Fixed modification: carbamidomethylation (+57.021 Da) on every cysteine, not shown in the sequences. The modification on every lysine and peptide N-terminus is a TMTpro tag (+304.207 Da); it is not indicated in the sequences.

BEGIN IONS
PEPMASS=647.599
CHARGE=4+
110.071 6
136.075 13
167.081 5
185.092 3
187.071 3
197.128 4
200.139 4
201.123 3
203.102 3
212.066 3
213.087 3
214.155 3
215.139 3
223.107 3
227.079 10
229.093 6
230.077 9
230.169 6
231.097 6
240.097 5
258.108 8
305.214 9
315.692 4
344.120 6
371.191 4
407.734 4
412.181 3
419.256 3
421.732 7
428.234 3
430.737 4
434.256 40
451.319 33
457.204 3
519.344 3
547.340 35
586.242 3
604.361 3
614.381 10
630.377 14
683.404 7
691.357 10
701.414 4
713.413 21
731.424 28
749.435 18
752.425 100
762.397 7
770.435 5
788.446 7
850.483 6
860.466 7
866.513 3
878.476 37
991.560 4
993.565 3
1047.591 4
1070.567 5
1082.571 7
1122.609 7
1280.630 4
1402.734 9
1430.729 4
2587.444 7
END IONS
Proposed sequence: unknown
Measured neutral mass: 2586.367 Da

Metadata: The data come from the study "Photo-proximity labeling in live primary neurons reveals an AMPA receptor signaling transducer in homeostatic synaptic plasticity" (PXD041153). The analysed material came from Rattus norvegicus. Photo-proximity labeling with antibody-conjugated flavin photocatalysts was used in live primary rat neurons to biotinylate and recover proteins near the GluA1 subunit of AMPA receptors. Enriched proteins were quantified by TMT multiplexed proteomics to find interactors, leading to a calcium sensor involved in homeostatic plasticity. Conditions of this sample: material: primary neurons. Cleaved with trypsin. Run on Orbitrap Exploris 480. Fragment m/z values are singly charged equivalents where a charge could be assigned, and as recorded otherwise.